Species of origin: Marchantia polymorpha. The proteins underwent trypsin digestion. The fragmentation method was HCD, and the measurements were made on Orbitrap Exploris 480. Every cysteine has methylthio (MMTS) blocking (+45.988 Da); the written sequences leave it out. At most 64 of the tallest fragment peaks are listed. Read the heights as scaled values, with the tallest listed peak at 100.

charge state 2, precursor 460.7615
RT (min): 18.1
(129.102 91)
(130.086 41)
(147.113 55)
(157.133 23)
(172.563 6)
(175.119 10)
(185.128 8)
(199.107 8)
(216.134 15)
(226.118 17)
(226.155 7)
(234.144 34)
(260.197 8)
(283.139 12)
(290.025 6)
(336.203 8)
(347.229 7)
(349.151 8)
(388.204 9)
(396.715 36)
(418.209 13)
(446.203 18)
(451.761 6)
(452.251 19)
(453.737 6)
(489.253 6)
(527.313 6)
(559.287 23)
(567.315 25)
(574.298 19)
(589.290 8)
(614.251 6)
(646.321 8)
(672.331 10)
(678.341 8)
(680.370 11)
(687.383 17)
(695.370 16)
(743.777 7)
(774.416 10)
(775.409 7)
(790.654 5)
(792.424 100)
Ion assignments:
129.102  y1-H2O
130.086  y1-NH3
147.113  y1
216.134  y2-H2O
226.118  PQ internal
226.155  b2
234.144  y2
283.139  PQG internal
336.203  b3-H2O
347.229  y3
349.151  QGY internal
388.204  y7-NH3(2+)
396.715  y7(2+)
446.203  PQGY internal
451.761  precursor-H2O(2+)
452.251  precursor-NH3(2+)
559.287  PQGYL internal
567.315  y5
574.298  b5
646.321  PQGYLS internal
678.341  y6-NH3
687.383  b6
695.370  y6
774.416  b7
792.424  y7
Match: KPQGYLSK
Confidence: almost certain, 99%
Modified residues: none; Mass error: -4.6 ppm; Matched intensity: 80%; Cleavages seen: 6 of 7; Precursor neutral mass: 919.508 Da